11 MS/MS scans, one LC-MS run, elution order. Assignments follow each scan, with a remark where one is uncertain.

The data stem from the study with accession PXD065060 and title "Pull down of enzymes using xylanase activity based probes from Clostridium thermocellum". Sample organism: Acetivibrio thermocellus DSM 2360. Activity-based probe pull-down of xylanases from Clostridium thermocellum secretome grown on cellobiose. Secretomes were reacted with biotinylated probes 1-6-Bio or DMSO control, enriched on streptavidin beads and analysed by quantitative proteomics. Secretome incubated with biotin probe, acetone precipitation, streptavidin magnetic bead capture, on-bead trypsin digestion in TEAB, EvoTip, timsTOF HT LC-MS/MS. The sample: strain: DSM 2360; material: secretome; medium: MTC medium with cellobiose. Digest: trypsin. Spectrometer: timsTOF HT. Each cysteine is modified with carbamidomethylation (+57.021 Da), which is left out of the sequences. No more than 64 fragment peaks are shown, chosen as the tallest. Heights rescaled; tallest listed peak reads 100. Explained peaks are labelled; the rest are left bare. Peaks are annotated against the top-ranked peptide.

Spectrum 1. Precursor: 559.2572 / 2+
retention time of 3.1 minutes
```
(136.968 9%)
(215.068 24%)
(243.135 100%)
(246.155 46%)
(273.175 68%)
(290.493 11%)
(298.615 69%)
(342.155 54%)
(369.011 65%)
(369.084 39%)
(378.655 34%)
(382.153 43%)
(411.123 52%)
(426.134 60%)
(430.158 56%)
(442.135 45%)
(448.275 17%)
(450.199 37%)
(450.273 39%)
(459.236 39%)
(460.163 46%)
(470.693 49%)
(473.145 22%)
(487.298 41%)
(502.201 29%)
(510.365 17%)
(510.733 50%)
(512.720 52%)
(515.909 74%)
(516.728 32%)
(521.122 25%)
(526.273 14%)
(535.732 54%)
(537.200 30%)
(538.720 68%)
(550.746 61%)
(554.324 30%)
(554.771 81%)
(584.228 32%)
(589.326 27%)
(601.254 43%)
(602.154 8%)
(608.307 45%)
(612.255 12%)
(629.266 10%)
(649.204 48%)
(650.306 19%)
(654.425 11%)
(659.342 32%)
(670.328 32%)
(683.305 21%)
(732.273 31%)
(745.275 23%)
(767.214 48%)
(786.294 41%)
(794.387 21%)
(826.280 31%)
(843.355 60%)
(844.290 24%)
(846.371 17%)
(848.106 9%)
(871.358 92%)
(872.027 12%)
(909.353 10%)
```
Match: none found

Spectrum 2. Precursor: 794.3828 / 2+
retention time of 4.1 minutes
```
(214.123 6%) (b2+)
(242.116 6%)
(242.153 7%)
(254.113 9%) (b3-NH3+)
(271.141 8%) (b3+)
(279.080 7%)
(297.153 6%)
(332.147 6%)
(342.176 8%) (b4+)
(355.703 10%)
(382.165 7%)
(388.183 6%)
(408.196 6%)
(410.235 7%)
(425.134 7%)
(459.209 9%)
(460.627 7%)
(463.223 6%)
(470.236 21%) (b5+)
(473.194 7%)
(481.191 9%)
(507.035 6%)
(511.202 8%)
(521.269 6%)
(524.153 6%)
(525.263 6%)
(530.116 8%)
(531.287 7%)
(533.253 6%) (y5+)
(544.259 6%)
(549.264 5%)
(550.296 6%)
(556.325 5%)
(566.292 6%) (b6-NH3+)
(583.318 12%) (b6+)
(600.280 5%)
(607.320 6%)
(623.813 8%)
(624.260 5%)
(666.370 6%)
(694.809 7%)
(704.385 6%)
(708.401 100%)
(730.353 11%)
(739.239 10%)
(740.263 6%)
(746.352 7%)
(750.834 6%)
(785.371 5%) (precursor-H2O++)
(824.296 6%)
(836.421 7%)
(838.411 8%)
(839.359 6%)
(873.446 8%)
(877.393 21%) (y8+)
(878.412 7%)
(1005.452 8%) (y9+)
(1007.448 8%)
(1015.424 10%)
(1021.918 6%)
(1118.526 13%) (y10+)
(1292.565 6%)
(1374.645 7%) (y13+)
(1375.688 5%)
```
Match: NVGAQLQTDQAEADK [0.99]
Matched intensity: 22%
Bond coverage: 7 of 14
Protein match: Flotillin-like protein FloA (floA, A3DDR3)
Organism: Acetivibrio thermocellus
Order not shown by the fragments: N1-V2, T8-Q10, A11-K15

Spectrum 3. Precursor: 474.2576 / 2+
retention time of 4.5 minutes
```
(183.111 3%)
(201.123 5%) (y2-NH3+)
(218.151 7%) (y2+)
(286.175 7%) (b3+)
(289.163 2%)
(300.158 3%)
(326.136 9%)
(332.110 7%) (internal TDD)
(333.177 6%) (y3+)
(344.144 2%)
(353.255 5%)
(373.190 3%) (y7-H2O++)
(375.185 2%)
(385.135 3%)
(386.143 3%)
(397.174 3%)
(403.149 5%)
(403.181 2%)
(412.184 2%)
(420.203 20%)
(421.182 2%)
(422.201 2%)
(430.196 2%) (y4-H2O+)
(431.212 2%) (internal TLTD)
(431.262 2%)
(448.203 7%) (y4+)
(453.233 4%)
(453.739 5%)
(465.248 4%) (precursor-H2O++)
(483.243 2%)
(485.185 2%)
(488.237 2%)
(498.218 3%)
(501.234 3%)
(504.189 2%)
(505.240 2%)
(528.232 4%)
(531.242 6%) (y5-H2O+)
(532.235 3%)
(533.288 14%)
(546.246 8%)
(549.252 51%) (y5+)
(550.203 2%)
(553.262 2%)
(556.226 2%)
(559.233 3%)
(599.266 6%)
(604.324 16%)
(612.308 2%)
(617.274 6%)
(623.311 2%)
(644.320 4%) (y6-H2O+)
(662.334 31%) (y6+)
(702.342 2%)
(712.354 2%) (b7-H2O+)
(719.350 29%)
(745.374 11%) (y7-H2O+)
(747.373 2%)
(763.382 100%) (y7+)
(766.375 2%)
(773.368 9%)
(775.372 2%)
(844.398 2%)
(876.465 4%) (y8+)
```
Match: AITLTDDAK [0.99]
Matched intensity: 55%
Bond coverage: 7 of 8
Protein match: Beta-xylanase (Cthe_0912, A3DDW7)
Organism: Acetivibrio thermocellus
Order not shown by the fragments: A8-K9

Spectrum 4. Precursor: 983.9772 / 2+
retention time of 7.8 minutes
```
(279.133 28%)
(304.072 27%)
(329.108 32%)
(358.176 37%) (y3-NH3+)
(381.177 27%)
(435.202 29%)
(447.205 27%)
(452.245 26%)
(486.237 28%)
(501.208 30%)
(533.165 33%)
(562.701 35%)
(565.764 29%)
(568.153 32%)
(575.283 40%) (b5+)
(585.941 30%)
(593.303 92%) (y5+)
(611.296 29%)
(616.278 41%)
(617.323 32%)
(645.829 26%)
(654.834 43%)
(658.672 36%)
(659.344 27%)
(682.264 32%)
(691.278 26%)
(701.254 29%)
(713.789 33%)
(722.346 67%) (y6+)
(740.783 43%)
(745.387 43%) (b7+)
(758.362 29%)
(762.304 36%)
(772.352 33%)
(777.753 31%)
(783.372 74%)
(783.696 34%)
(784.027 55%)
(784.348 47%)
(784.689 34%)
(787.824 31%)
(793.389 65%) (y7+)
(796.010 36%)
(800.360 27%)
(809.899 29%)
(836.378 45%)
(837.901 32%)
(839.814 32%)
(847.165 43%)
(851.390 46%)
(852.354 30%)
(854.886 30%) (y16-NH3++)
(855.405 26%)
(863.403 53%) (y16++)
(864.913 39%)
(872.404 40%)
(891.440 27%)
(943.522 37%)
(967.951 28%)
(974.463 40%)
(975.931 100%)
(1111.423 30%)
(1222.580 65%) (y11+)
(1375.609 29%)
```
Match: LQEFGGLTAEQAEAFNNK [0.90]
Matched intensity: 20%
Bond coverage: 6 of 17
Protein match: Ig domain protein (Cthe_2348, A3DHX1)
Organism: Acetivibrio thermocellus
Order not shown by the fragments: L1-Q2, E3-G5, G6-L7, T8-Q11, A14-K18

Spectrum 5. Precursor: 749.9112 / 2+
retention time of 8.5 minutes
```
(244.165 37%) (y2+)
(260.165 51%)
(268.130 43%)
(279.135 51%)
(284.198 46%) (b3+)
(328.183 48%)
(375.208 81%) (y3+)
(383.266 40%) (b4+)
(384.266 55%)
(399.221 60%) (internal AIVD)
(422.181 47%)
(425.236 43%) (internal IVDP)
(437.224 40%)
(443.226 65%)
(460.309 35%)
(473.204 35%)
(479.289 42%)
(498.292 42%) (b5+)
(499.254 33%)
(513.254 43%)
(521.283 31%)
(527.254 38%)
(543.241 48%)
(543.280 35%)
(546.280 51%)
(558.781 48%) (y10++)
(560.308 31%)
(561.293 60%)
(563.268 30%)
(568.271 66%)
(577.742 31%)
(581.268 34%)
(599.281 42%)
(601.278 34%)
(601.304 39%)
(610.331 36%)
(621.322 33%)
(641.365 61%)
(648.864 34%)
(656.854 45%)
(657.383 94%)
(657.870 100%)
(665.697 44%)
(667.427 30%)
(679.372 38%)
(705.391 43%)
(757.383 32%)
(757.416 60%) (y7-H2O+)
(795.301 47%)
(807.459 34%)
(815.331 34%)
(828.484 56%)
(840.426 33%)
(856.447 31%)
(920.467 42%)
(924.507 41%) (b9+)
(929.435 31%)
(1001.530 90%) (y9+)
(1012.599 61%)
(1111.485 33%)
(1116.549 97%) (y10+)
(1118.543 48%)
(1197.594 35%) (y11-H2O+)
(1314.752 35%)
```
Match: VAIVDPEVTVTMPK [0.90]
Matched intensity: 24%
Bond coverage: 6 of 13
Protein match: Iron-containing alcohol dehydrogenase (Cthe_0394, A3DCF3)
Organism: Acetivibrio thermocellus
Order not shown by the fragments: V1-I3, P6-T9, V10-T11, P13-K14

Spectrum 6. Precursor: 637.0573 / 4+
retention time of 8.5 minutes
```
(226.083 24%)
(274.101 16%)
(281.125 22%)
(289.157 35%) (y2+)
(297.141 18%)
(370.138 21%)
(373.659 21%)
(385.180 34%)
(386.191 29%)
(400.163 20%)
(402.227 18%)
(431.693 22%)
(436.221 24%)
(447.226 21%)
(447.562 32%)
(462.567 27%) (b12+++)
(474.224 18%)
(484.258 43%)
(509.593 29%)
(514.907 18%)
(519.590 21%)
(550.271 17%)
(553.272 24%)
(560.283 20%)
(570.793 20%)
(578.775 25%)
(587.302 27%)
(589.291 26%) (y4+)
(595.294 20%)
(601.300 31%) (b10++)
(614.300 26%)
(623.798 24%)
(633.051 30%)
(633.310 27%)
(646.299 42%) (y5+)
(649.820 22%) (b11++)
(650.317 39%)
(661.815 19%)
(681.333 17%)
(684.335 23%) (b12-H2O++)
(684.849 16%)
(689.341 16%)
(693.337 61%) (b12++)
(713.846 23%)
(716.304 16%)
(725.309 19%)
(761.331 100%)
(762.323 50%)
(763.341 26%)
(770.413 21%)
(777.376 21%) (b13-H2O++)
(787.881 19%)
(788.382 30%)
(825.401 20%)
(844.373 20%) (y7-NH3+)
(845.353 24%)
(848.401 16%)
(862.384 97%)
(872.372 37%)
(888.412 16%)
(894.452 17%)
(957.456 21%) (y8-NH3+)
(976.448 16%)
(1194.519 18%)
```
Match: GHTLIWHNQNPSWLTNGNWNR [0.90]
Matched intensity: 19%
Bond coverage: 6 of 20
Protein match: Endo-1,4-beta-xylanase Z (xynZ, P10478)
Organism: Acetivibrio thermocellus
Order not shown by the fragments: G1-N10, W13-N16, N18-W19, N20-R21

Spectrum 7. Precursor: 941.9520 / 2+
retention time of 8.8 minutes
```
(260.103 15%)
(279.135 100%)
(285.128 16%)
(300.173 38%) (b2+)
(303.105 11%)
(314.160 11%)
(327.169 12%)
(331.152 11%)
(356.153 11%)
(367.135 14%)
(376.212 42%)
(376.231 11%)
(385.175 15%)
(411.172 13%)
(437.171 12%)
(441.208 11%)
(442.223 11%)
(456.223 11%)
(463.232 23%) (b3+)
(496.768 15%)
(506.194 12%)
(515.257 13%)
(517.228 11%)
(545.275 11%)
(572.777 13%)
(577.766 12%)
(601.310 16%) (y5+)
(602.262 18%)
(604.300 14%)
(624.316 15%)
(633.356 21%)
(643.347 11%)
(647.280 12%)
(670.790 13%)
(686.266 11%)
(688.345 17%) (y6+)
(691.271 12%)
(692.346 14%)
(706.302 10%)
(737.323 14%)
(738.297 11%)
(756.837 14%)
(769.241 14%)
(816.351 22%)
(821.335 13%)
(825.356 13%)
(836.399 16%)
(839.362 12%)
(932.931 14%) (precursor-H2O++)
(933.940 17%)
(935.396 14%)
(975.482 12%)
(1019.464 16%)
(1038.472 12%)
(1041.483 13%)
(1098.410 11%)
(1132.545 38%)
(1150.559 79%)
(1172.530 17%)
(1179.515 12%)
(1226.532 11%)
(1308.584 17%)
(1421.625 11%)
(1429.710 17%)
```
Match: WLYIGGNNYNSPDELK [0.90]
Matched intensity: 10%
Bond coverage: 4 of 15
Protein match: Endoglucanase C (celC, A3DJ77)
Organism: Acetivibrio thermocellus
Order not shown by the fragments: W1-L2, I4-N10, P12-K16

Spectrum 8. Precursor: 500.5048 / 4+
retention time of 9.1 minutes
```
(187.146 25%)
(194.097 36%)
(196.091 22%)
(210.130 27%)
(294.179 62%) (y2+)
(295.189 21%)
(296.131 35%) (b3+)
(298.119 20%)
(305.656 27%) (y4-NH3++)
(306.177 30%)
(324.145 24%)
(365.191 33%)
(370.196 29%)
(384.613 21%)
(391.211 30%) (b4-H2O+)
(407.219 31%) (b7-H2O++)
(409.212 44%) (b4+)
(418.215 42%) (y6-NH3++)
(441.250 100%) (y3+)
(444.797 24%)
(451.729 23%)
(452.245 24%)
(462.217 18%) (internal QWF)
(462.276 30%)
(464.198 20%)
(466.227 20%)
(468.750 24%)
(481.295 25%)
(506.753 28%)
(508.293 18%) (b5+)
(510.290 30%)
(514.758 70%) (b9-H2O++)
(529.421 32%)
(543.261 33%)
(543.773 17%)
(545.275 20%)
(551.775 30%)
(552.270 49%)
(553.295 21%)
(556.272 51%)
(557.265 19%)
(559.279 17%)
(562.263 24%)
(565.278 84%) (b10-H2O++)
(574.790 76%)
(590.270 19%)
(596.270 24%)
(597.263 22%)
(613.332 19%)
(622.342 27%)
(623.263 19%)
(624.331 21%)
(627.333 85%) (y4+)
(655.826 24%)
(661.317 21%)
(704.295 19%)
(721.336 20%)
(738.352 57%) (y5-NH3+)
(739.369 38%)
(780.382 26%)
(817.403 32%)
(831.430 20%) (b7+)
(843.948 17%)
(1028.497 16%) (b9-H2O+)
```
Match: GHTLVWHSQTPQWFFK [0.90]
Matched intensity: 37%
Bond coverage: 7 of 15
Protein match: Beta-xylanase (Cthe_0912, A3DDW7)
Organism: Acetivibrio thermocellus
Order not shown by the fragments: G1-T3, W6-H7, S8-Q12, F15-K16

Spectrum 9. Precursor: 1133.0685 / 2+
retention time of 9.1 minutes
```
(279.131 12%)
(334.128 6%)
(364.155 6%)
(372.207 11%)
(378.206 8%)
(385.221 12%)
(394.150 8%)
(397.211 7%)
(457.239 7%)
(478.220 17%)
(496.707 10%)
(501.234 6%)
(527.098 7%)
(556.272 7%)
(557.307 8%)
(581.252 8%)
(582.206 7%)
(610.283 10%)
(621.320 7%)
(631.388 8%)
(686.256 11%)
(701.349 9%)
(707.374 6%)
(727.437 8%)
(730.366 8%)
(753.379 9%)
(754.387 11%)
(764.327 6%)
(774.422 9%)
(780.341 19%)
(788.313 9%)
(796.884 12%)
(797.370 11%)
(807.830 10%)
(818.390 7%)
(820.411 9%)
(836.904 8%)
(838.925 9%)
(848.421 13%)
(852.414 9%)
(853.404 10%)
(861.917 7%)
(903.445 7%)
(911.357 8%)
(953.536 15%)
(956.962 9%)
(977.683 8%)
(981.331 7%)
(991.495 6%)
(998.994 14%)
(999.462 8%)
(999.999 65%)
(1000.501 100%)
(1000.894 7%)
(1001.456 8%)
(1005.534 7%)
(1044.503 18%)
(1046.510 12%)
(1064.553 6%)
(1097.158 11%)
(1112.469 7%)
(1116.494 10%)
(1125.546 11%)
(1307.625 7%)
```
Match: no peptide assigned

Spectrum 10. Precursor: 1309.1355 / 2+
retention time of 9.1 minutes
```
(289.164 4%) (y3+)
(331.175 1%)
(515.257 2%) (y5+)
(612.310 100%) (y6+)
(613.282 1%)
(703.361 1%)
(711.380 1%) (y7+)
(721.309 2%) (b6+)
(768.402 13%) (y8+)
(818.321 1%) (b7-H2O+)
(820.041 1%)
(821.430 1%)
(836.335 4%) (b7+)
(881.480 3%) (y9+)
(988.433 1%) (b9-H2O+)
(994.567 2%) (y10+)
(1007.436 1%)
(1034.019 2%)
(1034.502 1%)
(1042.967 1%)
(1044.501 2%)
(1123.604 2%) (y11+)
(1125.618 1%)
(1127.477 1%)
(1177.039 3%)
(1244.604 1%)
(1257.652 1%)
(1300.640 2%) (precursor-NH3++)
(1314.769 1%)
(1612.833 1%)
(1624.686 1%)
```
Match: IEAEDYDGINSSSIEIIGVPPEGGR [0.90]
Matched intensity: 85%
Bond coverage: 10 of 24
Protein match: Endo-1,4-beta-xylanase Z (xynZ, P10478)
Organism: Acetivibrio thermocellus
Order not shown by the fragments: I1-Y6, G8-I14, P21-E22, G23-R25

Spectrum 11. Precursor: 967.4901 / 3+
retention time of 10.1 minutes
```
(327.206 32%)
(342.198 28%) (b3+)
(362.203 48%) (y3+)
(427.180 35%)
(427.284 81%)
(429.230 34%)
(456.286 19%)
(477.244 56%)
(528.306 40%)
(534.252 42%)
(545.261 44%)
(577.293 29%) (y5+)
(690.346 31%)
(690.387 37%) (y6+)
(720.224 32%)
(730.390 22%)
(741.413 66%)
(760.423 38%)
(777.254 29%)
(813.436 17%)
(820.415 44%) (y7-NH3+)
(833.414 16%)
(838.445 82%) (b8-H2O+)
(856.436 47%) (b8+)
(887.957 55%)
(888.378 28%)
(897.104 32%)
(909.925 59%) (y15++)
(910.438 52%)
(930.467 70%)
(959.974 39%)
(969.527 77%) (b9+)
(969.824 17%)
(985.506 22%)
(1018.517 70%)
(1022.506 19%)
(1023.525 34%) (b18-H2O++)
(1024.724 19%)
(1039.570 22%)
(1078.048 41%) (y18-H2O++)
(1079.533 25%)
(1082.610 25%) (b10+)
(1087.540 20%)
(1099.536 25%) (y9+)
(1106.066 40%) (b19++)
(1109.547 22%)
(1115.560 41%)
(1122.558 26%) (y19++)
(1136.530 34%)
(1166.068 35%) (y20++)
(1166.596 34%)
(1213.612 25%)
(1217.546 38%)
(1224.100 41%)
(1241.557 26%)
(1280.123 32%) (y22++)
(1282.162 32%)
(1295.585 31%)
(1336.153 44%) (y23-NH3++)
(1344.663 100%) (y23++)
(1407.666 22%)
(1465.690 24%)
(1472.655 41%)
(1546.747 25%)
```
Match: IVELDSAQIIPTKDDYDFFITNTNK [0.90]
Matched intensity: 35%
Bond coverage: 11 of 24
Protein match: Lipoprotein (Cthe_1555, A3DFQ2)
Organism: Acetivibrio thermocellus
Order not shown by the fragments: I1-V2, L4-D5, A7-Q8, P11-Y16, D17-F19, T21-N22, T23-K25